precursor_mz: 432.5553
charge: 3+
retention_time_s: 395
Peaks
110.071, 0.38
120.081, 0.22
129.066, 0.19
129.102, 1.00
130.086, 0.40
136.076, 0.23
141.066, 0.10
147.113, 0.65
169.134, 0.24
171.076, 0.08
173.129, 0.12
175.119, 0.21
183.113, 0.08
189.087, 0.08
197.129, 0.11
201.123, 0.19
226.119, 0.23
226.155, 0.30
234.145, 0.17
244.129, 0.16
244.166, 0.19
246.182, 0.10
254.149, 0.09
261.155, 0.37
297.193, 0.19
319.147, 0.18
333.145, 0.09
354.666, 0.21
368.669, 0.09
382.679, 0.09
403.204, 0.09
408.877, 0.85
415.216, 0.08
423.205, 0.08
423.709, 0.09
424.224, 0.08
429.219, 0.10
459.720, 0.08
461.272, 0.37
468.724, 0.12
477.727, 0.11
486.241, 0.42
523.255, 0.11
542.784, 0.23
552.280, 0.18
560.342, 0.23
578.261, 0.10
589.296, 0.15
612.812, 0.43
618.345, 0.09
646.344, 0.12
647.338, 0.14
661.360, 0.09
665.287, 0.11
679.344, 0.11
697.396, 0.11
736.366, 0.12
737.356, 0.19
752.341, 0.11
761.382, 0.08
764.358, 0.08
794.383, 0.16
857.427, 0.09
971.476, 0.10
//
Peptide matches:
- AGT[Dehydrated]INC[Carbamidomethyl]HVTVNK, good
Theoretical neutral mass: 1294.6452 Da; Mass error: -0.9 ppm; Bond coverage: 11 of 11; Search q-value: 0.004; Residues whose order the peaks leave open: none
Interpreted peaks: 110.071 (imm H), 129.066 (b2), 129.102 (y1-18), 130.086 (y1-17), 147.113 (y1), 244.129 (y2-17), 254.149 (GT[Dehydrated]I internal), 261.155 (y2), 368.669 (b7^2), 408.877 (y11^3), 429.219 (y7^2), 459.720 (b9-18^2), 461.272 (y4), 468.724 (b9^2), 477.727 (y8-17^2), 486.241 (y8^2), 542.784 (y9^2), 560.342 (y5), 612.812 (y11^2), 697.396 (y6), 857.427 (y7), 971.476 (y8)

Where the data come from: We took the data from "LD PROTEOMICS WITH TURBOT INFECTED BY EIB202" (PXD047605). Source species: Scophthalmus maximus. Conditions of this sample: material: liver lipid droplets; time: 48 hours post-injection; treatment: PBS injection (control). For digestion, trypsin was used. Mass spectrometer: Q Exactive HF. Fragmentation method: HCD.